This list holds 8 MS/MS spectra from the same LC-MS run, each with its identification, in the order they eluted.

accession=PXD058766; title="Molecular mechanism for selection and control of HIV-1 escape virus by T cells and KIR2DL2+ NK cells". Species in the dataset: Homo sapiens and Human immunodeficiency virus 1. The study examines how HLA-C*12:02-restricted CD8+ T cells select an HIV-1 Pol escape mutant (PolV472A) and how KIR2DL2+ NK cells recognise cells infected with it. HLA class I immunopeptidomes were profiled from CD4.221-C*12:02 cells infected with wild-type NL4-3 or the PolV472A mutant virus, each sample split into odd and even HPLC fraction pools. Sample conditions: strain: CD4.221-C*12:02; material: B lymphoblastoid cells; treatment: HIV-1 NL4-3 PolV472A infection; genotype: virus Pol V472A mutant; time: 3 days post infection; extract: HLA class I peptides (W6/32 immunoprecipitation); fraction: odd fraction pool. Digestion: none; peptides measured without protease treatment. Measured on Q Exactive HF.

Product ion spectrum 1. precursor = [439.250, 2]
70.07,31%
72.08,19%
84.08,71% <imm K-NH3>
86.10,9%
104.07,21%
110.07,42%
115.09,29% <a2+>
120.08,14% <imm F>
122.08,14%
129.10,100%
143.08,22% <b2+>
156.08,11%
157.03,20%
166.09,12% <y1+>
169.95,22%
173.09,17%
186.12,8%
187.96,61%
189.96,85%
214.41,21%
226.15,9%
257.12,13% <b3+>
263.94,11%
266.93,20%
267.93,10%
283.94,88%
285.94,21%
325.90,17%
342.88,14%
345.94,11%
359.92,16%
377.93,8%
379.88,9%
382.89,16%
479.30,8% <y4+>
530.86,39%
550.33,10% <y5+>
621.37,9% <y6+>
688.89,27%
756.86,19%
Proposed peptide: AANAAGKKF
ID confidence: strong
Share of listed intensity explained: 19%; Bonds covered: 5 of 8; From protein: Deoxynucleotidyltransferase terminal-interacting protein 2 (DNTTIP2, Q5QJE6); Position in protein: 740-748

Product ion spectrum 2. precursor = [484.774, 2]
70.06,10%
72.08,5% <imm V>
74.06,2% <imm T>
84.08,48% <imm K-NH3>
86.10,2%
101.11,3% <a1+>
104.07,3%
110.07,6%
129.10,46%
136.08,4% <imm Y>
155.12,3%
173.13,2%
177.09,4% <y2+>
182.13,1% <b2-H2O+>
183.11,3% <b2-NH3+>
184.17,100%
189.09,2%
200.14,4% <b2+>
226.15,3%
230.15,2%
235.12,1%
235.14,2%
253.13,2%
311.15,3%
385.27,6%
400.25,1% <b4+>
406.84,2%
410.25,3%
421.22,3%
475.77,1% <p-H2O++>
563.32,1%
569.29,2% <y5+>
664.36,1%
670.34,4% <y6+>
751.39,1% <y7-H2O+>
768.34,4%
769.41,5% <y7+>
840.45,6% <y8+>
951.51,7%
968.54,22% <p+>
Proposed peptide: KAVTKYTSA
ID confidence: strong
Share of listed intensity explained: 35%; Bonds covered: 5 of 8

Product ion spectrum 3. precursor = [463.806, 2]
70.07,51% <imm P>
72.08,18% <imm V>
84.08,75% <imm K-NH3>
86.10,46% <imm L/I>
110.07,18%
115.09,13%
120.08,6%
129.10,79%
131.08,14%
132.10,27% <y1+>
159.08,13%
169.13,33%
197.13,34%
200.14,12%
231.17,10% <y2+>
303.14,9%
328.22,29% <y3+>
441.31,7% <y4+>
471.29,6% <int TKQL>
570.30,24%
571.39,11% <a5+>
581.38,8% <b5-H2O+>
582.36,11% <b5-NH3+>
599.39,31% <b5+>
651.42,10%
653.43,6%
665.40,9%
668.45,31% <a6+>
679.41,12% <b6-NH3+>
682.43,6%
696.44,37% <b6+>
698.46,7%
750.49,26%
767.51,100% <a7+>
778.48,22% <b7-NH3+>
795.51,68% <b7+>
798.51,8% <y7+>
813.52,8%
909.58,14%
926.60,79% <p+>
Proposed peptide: KTKQLPVL
ID confidence: strong
Alternative assignments: KTLQKPVL - very weak
Another sequence also explains some of the peaks.
Share of listed intensity explained: 67%; Bonds covered: 5 of 7

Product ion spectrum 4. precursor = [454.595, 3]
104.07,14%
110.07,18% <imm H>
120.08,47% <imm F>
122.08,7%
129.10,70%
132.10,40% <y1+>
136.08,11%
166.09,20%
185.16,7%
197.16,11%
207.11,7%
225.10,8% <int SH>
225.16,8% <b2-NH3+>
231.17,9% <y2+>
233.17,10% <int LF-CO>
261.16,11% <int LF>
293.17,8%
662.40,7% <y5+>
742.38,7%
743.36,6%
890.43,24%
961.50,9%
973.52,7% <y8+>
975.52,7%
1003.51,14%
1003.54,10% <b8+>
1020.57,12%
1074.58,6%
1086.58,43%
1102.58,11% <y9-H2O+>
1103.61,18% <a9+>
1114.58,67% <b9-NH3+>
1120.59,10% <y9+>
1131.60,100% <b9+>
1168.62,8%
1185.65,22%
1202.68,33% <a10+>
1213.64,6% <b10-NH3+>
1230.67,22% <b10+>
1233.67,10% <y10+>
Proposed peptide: KLFSSHRFQVI
ID confidence: very strong
Share of listed intensity explained: 59%; Bonds covered: 7 of 10; From protein: Voltage-gated hydrogen channel 1 (HVCN1, Q96D96); Position in protein: 94-104

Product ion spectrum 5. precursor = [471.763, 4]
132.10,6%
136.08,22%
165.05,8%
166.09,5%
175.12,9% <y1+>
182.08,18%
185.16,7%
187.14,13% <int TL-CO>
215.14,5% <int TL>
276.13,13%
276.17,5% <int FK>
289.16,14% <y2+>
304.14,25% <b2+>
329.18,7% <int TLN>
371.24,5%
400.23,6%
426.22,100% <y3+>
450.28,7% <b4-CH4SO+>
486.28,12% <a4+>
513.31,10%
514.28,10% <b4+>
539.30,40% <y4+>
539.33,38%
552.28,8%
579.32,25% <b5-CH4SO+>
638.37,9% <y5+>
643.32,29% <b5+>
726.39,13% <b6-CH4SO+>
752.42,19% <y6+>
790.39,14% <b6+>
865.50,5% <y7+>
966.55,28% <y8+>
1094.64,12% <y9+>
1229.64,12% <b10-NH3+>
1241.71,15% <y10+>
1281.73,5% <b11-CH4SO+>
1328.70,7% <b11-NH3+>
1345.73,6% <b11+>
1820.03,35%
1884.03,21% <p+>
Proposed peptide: RM[Oxidation]PLEFKTLNVLHNR
ID confidence: very strong
Share of listed intensity explained: 72%; Bonds covered: 12 of 14; From protein: CMP-N-acetylneuraminate-poly-alpha-2,8-sialyltransferase (ST8SIA4, Q92187); Position in protein: 332-346

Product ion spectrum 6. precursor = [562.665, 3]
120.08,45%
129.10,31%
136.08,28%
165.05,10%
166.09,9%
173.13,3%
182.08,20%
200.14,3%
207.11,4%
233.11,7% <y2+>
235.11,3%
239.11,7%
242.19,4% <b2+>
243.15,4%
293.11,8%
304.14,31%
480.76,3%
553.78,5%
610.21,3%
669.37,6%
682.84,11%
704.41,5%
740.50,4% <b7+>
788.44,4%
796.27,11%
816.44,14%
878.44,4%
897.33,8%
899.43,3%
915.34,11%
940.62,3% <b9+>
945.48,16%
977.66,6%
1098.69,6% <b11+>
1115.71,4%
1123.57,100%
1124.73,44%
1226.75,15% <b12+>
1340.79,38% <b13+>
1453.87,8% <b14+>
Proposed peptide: LKTGKLVSLSAQNLVD
ID confidence: strong
Share of listed intensity explained: 15%; Bonds covered: 7 of 15; From protein: Cathepsin S (CTSS, P25774); Position in protein: 154-169

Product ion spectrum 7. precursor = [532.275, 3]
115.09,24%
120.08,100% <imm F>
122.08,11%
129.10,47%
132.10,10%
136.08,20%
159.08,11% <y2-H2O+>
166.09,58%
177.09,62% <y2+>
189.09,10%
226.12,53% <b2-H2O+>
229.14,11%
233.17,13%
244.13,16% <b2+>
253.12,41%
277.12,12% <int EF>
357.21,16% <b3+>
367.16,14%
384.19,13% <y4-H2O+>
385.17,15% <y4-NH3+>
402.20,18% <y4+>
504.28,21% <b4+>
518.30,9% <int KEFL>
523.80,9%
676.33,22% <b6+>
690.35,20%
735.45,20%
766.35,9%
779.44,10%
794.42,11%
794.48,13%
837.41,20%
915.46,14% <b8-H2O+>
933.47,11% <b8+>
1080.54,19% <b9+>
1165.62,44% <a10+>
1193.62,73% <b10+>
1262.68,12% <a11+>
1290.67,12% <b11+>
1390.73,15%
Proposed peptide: KDLFGDKEFLPQSA
ID confidence: very strong
Share of listed intensity explained: 59%; Bonds covered: 9 of 13; From protein: Lysosomal acid lipase/cholesteryl ester hydrolase (LIPA, P38571); Position in protein: 225-238

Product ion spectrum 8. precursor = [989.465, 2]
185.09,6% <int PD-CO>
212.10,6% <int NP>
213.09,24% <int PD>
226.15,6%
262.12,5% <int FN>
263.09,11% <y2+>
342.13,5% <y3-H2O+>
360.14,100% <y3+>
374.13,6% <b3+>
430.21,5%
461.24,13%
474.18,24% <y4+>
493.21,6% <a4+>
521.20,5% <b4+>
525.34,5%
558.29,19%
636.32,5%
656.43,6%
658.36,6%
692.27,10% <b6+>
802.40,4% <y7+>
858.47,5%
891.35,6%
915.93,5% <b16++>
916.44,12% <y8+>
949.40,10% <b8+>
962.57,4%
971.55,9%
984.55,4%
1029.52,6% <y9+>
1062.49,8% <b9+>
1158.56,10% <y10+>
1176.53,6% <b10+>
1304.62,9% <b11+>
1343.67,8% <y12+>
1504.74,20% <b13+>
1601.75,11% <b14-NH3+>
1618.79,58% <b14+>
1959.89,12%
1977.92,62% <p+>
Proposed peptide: [Gln->pyro-Glu]-QDFFNGKELNKSINPDE
ID confidence: very strong
Share of listed intensity explained: 81%; Bonds covered: 13 of 16